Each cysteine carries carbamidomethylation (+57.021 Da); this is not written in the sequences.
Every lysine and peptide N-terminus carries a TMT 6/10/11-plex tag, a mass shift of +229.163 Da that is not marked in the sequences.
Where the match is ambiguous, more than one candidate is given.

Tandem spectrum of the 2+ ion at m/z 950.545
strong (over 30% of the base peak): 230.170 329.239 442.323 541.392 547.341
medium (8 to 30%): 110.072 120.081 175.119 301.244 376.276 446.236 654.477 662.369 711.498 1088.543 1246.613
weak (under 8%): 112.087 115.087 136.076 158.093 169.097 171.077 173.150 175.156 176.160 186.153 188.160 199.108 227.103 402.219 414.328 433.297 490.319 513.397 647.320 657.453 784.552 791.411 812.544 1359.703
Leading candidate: VIVLGTPAEEDGGGK (99%)
Mods: only the fixed ones | Chemical formula: C78[13C]8H144N18[15N]2O27 | Monoisotopic mass: 1899.0719 Da | Cleavages seen: 12 of 14 | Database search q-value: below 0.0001 | Source protein: Xaa-Arg dipeptidase (Pm20d2, A3KG59) | Species: Mus musculus | Measured neutral mass: 1899.075 Da | Stretches of unproven order: P7-E9
Interpreted peaks: internal PA at 169.097, internal TP at 199.108, cleaved tag at 230.170, a1 at 301.244, b1 at 329.239, y1 at 376.276, a2 at 414.328, y2 at 433.297, b2 at 442.323, y3 at 490.319, a3 at 513.397, b3 at 541.392, y4 at 547.341, b4 at 654.477, y5 at 662.369, b5 at 711.498, a6 at 784.552, y6 at 791.411, b6 at 812.544, y9 at 1088.543, y11 at 1246.613, y12 at 1359.703

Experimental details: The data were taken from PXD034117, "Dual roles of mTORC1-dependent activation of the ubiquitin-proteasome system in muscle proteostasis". Taxon: Mus musculus. Recorded for this sample: material: skeletal muscle. Protein digestion was performed with trypsin. The spectra were recorded on Q Exactive HF.